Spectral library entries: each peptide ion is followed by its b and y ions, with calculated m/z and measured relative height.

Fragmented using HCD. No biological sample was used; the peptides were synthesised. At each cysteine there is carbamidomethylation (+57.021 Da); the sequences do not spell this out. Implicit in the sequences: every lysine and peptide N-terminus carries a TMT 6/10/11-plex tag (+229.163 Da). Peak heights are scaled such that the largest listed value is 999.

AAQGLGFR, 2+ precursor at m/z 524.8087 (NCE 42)
pic 175.1190 / 949 "y1"
pic 301.2073 / 460 "b1"
pic 322.1874 / 60 "y2"
pic 372.2444 / 380 "b2"
pic 379.2088 / 110 "y3"
pic 492.2929 / 70 "y4"
pic 500.3030 / 330 "b3"
pic 549.3143 / 150 "y5"
pic 557.3245 / 999 "b4"
pic 670.4086 / 330 "b5"
pic 677.3729 / 100 "y6"
pic 727.4300 / 579 "b6"
pic 748.4100 / 280 "y7"

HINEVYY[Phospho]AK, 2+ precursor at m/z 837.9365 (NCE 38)
pic 362.2030 / 30 "b4++"
pic 367.2291 / 999 "b1"
pic 376.2757 / 360 "y1"
pic 411.7372 / 20 "b5++"
pic 447.3128 / 220 "y2"
pic 480.3132 / 310 "b2"
pic 594.3561 / 150 "b3"
pic 690.3425 / 110 "y3"
pic 723.3987 / 240 "b4"
pic 822.4671 / 150 "b5"
pic 853.4058 / 170 "y4"
pic 952.4742 / 90 "y5"
pic 985.5305 / 70 "b6"
pic 1081.5168 / 20 "y6"
pic 1195.5598 / 90 "y7"
pic 1299.5972 / 20 "b8"
pic 1308.6438 / 70 "y8"

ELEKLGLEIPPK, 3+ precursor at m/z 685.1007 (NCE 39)
pic 237.1679 / 40 "y2++"
pic 285.6943 / 170 "y3++"
pic 359.2128 / 120 "b1"
pic 376.2757 / 559 "y1"
pic 472.2969 / 50 "b2"
pic 473.3285 / 390 "y2"
pic 479.8023 / 140 "b4++"
pic 536.3444 / 110 "b5++"
pic 564.8551 / 270 "b6++"
pic 570.3813 / 949 "y3"
pic 601.3395 / 80 "b3"
pic 621.3971 / 260 "b7++"
pic 683.4653 / 90 "y4"
pic 685.9184 / 999 "b8++"
pic 726.9813 / 30 "y9++"
pic 742.4604 / 250 "b9++"
pic 790.9868 / 20 "b10++"
pic 791.5026 / 30 "y10++"
pic 812.5079 / 30 "y5"
pic 848.0447 / 30 "y11++"
pic 925.5920 / 10 "y6"
pic 958.5974 / 20 "b4"
pic 982.6135 / 30 "y7"
pic 1071.6814 / 10 "b5"
pic 1128.7029 / 10 "b6"
pic 1241.7870 / 20 "b7"
pic 1370.8296 / 60 "b8"
pic 1483.9136 / 20 "b9"

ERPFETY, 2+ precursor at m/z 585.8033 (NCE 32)
pic 182.0812 / 946 "y1"
pic 283.1288 / 759 "y2"
pic 359.2128 / 253 "b1"
pic 380.2212 / 186 "b4++"
pic 444.7425 / 999 "b5++"
pic 495.2663 / 719 "b6++"
pic 515.3139 / 360 "b2"
pic 656.2926 / 213 "y5"
pic 812.3937 / 280 "y6"
pic 888.4777 / 240 "b5"

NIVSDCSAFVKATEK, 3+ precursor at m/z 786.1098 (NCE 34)
pic 344.2131 / 999 "b1"
pic 376.2757 / 619 "y1"
pic 457.2972 / 939 "b2"
pic 505.3183 / 200 "y2"
pic 517.8342 / 410 "y5++"
pic 556.3656 / 589 "b3"
pic 567.3683 / 320 "y6++"
pic 606.3660 / 440 "y3"
pic 640.9026 / 340 "y7++"
pic 643.3976 / 180 "b4"
pic 676.4211 / 230 "y8++"
pic 677.4031 / 819 "y4"
pic 719.9371 / 180 "y9++"
pic 758.4246 / 749 "b5"
pic 799.9525 / 759 "y10++"
pic 840.4632 / 539 "b11++"
pic 857.4659 / 140 "y11++"
pic 875.9818 / 140 "b12++"
pic 900.9819 / 509 "y12++"
pic 918.4553 / 80 "b6"
pic 926.5056 / 140 "b13++"
pic 950.5162 / 470 "y13++"
pic 991.0269 / 110 "b14++"
pic 1005.4872 / 90 "b7"
pic 1007.0582 / 160 "y14++"
pic 1034.6610 / 250 "y5"
pic 1076.5244 / 210 "b8"
pic 1133.7294 / 110 "y6"
pic 1223.5928 / 120 "b9"
pic 1280.7979 / 60 "y7"
pic 1322.6613 / 70 "b10"

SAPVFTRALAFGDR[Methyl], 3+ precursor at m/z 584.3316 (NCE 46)
pic 189.1346 / 999 "y1"
pic 304.1616 / 20 "y2"
pic 317.2022 / 290 "b1"
pic 361.1830 / 90 "y3"
pic 388.2393 / 879 "b2"
pic 460.2591 / 30 "y8++"
pic 485.2921 / 120 "b3"
pic 494.7925 / 60 "b7++"
pic 508.2514 / 90 "y4"
pic 510.7829 / 10 "y9++"
pic 530.3110 / 30 "b8++"
pic 579.2885 / 180 "y5"
pic 584.3605 / 490 "b4"
pic 586.8531 / 50 "b9++"
pic 622.3716 / 50 "b10++"
pic 633.8513 / 10 "y11++"
pic 682.3777 / 60 "y12++"
pic 692.3726 / 120 "y6"
pic 717.8962 / 20 "y13++"
pic 731.4290 / 110 "b5"
pic 763.4097 / 150 "y7"
pic 781.9301 / 20 "b13++"
pic 832.4766 / 40 "b6"